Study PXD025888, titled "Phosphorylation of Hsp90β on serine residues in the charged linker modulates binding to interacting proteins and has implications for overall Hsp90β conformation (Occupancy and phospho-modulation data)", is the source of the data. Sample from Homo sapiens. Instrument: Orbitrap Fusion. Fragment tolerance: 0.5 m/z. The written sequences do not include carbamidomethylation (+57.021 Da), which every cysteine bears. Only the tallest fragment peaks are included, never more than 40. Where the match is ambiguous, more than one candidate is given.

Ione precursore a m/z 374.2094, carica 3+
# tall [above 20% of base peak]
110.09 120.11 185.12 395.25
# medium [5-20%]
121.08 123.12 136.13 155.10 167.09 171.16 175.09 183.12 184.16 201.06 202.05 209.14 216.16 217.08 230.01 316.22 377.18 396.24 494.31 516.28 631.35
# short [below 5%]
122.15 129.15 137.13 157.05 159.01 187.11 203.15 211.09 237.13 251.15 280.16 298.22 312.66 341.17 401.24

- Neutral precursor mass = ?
  1119.606 Da, the result of (m/z minus 1.00728) times 3.

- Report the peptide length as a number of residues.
  Residues: 9.

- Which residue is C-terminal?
  Arginine (R).

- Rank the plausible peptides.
  FNDIHVPIR[Label:13C(6)15N(4)] [99%]

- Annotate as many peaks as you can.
  110.09 [imm(H)] | 120.11 [imm(F)] | 167.09 [y1-H2O] | 185.12 [y1] | 280.16 [y2-H2O] | 298.22 [y2] | 316.22 [y5 2+] | 377.18 [b3] | 395.25 [y3] | 396.24 [y3 iso1] | 494.31 [y4] | 631.35 [y5]

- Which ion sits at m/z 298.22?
  The annotation at m/z 298.22 is y2, which stands for the last 2 residues (IR), charge 1+.

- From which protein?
  Sister chromatid cohesion protein PDS5 homolog B (PDS5B, Q9NTI5), residues 322 to 330.

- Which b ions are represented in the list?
  b3.

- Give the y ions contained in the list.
  y1, y2, y3, y4 and y5.